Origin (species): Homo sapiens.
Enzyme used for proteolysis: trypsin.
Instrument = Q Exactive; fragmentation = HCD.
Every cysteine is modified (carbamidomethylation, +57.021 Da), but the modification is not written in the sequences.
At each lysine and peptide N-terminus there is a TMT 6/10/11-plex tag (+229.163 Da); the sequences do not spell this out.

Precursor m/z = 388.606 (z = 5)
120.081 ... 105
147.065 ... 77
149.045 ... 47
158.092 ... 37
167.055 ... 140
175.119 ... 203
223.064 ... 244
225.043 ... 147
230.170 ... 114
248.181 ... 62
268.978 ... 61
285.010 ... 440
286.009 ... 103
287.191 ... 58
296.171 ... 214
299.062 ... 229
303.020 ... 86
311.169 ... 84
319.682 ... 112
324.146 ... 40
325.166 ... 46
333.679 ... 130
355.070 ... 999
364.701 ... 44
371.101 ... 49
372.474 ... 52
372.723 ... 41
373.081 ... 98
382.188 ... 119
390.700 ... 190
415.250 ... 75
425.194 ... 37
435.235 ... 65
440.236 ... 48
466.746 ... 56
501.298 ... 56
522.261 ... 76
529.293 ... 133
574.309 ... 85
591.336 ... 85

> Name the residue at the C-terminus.
Arginine, symbol R.

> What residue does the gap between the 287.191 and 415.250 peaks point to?
The gap amounts to 128.059; the matching residue is glutamine (Q) at residue mass 128.059.

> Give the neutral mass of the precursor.
The neutral mass is 1937.994 Da, from (m/z − 1.00728) × 5.

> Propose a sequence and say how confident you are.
{"GQNHNVQGFHPYRR": "very strong, 99%"}

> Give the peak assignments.
296.171: y4++ | 175.119: y1+ | 390.700: b5++ | 529.293: b3+ | 333.679: b4++ | 382.188: b5-NH3++ | 230.170: intact tag | 120.081: imm. F | 591.336: y4+ | 574.309: y4-NH3+ | 522.261: y8-NH3++ | 415.250: b2+ | 287.191: b1+ | 466.746: y7++ | 501.298: a3+ | 440.236: b6++ | 325.166: b4-NH3++ | 364.701: y5++ | 158.092: y1-NH3+

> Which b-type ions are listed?
b1, b2, b3, b4, b5 and b6.

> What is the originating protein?
DAZ-associated protein 1 (DAZAP1, Q96EP5), residues 394 to 407.

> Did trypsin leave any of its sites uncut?
Yes; the enzyme missed 1, after R13.